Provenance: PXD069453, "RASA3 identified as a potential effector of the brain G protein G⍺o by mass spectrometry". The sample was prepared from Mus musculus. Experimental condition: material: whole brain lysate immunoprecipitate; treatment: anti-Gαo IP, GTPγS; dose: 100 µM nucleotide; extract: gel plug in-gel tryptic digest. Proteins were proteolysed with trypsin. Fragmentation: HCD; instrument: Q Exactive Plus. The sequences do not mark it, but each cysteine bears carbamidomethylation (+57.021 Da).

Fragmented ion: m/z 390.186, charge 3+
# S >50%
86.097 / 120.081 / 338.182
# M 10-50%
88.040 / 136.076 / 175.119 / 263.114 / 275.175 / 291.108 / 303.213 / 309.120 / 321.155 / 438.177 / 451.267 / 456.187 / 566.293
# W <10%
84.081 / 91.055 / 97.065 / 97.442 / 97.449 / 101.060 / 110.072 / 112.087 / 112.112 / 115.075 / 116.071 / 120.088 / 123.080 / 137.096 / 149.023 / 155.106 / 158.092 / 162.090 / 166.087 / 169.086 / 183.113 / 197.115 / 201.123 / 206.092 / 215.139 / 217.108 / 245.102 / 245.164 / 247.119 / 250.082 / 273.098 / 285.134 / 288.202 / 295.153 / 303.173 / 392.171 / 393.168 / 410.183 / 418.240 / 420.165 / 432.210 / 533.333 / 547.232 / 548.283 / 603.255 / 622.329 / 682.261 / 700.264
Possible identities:
#1 [Acetyl]-EHFFDLYR	likely, 80%
Measured neutral mass: 1167.536 Da
Identified fragments:
86.097: Imm-L/I
88.040: Imm-D
110.072: Imm-H
112.087: Imm-R-NH3
120.081: Imm-F
136.076: Imm-Y
158.092: y1-NH3
175.119: y1
285.134: int(HF)
291.108: b2-H2O
309.120: b2
321.155: y2-NH3
338.182: y2
438.177: b3-H2O
451.267: y3
456.187: b3
547.232: int(HFFD)
548.283: y4-H2O
566.293: y4
603.255: b4